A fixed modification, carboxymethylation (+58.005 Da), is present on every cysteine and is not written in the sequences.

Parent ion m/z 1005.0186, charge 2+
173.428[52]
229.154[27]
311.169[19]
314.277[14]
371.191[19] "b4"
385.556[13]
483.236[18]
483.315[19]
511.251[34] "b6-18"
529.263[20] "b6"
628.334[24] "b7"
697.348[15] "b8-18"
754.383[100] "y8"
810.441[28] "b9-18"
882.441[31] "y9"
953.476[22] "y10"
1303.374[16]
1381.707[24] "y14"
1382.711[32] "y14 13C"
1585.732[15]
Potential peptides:
#1 [Formyl]-AASISAVSLEVAQPGPSSGPR | 30%
#2 AAS[Formyl]ISAVSLEVAQPGPSSGPR | 5%
The fragments leave the site open.

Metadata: The sample was sourced from Mus musculus. The study characterises large non-lytic cellular fragments, termed motile vesicles (MoVes), released by migrating cancer cells, and asks whether they carry genomic DNA and distinct proteins. Vesicle proteins isolated from the conditioned medium of mouse 4T1 breast cancer cells were profiled by LC-MS/MS. Only one run is deposited here, so no comparisons are supported. Proteins were cut into peptides with trypsin. Instrument for these spectra: Orbitrap Fusion.